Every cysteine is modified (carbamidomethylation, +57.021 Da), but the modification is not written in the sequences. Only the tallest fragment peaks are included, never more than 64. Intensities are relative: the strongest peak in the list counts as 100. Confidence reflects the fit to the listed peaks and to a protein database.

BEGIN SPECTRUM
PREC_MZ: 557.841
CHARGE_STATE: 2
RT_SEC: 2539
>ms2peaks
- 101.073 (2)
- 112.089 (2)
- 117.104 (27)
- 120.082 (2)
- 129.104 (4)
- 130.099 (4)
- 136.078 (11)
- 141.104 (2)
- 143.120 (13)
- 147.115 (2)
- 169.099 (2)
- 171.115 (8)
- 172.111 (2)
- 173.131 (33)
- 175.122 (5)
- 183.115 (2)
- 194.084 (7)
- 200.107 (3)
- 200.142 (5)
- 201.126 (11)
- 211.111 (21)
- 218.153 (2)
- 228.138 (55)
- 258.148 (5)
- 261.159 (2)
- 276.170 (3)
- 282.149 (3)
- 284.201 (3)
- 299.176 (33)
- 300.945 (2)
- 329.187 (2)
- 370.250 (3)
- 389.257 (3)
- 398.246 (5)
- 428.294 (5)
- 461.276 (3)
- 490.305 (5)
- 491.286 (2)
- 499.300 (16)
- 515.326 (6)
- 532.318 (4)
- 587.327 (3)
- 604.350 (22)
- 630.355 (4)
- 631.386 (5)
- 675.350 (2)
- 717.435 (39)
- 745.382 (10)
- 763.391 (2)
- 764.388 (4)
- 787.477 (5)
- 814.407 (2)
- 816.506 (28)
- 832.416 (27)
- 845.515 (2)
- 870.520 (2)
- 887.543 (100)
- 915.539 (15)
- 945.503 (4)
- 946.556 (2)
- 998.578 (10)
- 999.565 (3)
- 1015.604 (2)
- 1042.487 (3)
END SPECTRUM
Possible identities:
* VQAVINTLTR 99%
Calculated mass: 1113.6506 Da
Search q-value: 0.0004
Residues whose order the peaks leave open: none
What each peak is: y(1) = 175.122 | y(2) = 276.170 | y(3) = 389.257 | y(4) = 490.305 | y(5) = 604.350 | y(6) = 717.435 | y(7) = 816.506 | y(8) = 887.543 | y(9) = 1015.604 | b(2) = 228.138 | b(3) = 299.176 | b(4) = 398.246 | y(5)-NH3 = 587.327 | y(8)-NH3 = 870.520 | y(9)-NH3 = 998.578 | y(9)-H2O++ = 499.300 | b(2)-NH3 = 211.111 | b(3)-NH3 = 282.149 | a(2) = 200.142 | a(4) = 370.250 | int AV-CO = 143.120 | int AV = 171.115 | int QA-CO = 172.111 | int QA = 200.107 | int AVI = 284.201 | int INT = 329.187 | Imm-Q = 101.073 | Imm-R-NH3 = 112.089

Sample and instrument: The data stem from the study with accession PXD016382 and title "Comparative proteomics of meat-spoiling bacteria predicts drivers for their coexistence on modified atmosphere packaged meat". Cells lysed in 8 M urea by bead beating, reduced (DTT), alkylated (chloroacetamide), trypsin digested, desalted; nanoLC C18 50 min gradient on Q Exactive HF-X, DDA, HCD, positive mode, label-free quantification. Sample conditions: material: bacterial cells; medium: meat simulation medium; time: exponential growth phase. The enzyme used for digestion was trypsin. Acquired on Q Exactive HF-X with HCD.